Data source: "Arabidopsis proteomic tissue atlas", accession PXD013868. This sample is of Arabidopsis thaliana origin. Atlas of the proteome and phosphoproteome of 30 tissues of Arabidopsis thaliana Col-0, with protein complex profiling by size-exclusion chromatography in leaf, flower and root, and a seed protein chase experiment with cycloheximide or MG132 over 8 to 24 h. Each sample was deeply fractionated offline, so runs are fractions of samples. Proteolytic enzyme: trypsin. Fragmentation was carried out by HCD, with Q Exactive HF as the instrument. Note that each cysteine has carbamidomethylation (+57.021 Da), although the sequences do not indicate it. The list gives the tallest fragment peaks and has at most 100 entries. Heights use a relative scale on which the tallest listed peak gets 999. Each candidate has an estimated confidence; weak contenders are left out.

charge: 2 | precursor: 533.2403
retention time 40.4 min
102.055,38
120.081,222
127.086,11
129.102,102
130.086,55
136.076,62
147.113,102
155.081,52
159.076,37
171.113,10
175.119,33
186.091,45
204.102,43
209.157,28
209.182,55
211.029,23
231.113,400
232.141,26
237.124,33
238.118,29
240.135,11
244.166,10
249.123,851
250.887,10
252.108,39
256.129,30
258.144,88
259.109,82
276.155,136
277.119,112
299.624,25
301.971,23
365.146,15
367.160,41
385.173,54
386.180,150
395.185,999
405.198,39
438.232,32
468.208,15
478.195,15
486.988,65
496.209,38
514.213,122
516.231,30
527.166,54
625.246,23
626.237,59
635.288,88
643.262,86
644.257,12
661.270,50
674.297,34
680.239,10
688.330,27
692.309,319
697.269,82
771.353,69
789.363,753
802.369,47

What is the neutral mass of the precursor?
Mass (neutral) 1064.466 Da, computed as (m/z − 1.00728) × 2.

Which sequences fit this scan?
EFPGTEEEK
Posterior probability: 99%
Next best: nothing close

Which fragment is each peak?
{"102.055": "a1", "120.081": "imm. F", "127.086": "internal PG-CO", "129.102": "y1-H2O", "130.086": "y1-NH3", "147.113": "y1", "155.081": "internal PG", "159.076": "internal GT", "238.118": "internal PGT-H2O", "249.123": "a2", "256.129": "internal PGT", "258.144": "y2-H2O", "259.109": "b2-H2O", "276.155": "y2", "277.119": "b2", "385.173": "internal PGTE", "386.180": "y7-H2O++", "395.185": "y7++", "405.198": "y3", "514.213": "internal PGTEE", "516.231": "y4-H2O", "635.288": "y5", "674.297": "y6-H2O", "692.309": "y6", "771.353": "y7-H2O", "789.363": "y7"}
Likely also present: NHCDVAVNSYYQK (3+), giving b2 252.108, y3 438.232, b4 527.166, b5 626.237, y5 688.330, b6 697.269, y6 802.369